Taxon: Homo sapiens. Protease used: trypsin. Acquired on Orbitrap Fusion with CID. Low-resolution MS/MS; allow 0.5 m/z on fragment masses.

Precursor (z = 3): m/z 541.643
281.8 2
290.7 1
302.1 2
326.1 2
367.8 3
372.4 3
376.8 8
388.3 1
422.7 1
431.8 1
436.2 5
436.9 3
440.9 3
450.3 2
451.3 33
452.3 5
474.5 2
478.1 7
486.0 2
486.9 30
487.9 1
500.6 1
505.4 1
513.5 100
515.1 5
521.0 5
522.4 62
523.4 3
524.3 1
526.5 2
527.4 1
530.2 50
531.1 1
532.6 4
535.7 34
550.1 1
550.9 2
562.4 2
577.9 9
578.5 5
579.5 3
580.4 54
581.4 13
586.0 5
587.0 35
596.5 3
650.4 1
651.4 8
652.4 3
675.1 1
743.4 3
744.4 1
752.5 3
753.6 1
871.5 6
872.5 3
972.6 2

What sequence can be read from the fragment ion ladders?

The precursor ion (m/z 541.643, charge 3+) has a neutral mass of 1621.907 Da.

y series (read from the C-terminus; start 19.018, water plus a proton):
y1 451.3: +432.3 = K(+304.21)
y2 580.4: +129.1 = E
y3 651.4: +71.0 = A
y4 752.5: +101.1 = T
Between the last y ion and the whole peptide (MH+): 870.4 = unidentified residues

b-ion series, N-terminus onward, starting at 1.007 (a proton):
b 743.4: +742.4 = unidentified residues
b 871.5: +128.1 = Q
b 972.6: +101.1 = T
From the last b ion to the whole peptide (MH+, less water): 632.3 = unidentified residues

So far the sequence reads <gap 742.4>QTAEK[TMTpro], with masses in place of the unread parts.

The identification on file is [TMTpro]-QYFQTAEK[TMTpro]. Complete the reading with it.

[TMTpro]-QYF accounts for the 742.4 gap (calc. 742.397).
The peptide's calculated mass is 1621.896 Da.

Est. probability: 99%
Identified fragments:
367.8 y(4)-H2O^2
376.8 y(4)^2
436.2 b(4)^2
440.9 y(5)^2
451.3 y(1)
452.3 y(1) iso1
486.9 b(5)^2
513.5 b(6)-H2O^2
522.4 b(6)^2
535.7 parent-H2O^3
577.9 b(7)-H2O^2
580.4 y(2)
581.4 y(2) iso1
587.0 b(7)^2
651.4 y(3)
652.4 y(3) iso1
743.4 b(3)
744.4 b(3) iso1
752.5 y(4)
753.6 y(4) iso1
871.5 b(4)
872.5 b(4) iso1
972.6 b(5)